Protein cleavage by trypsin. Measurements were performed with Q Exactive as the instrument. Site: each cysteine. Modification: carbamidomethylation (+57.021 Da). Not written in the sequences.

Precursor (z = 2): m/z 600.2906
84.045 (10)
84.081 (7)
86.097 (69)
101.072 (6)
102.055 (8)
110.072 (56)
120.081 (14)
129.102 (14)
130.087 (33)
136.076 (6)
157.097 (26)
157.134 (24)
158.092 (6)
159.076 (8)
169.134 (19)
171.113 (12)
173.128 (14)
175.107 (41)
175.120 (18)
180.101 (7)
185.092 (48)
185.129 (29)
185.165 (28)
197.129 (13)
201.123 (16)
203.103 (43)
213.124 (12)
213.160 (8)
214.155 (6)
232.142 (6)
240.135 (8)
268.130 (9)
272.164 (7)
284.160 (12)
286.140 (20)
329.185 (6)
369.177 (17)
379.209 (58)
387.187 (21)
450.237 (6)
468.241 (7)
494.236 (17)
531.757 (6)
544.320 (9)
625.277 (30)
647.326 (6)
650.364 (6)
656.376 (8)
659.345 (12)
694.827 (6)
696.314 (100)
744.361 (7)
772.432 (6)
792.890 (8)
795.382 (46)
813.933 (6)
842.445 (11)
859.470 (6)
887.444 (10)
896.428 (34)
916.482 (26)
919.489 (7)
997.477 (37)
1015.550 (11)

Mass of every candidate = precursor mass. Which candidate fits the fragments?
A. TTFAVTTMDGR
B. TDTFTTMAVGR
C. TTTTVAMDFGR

Candidate C.

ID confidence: high, 99%
Marked peaks: F immonium (120.081) | y1-NH3 (158.092) | internal VA (171.113) | internal TV-CO (173.128) | a2 (175.107) | y1 (175.120) | b2-H2O (185.092) | internal TV (201.123) | b2 (203.103) | y2 (232.142) | b3-H2O (286.140) | y3 (379.209) | b4-H2O (387.187) | y4 (494.236) | y5 (625.277) | y6 (696.314) | y7 (795.382) | y8 (896.428) | y9 (997.477)
Likely also present: ALVGSLDAQAVR, 2+, precursor 600.34. Ions: b2 (185.129) | y5 (544.320) | y6 (659.345) | y7 (772.432) | y9 (916.482) | y10 (1015.550)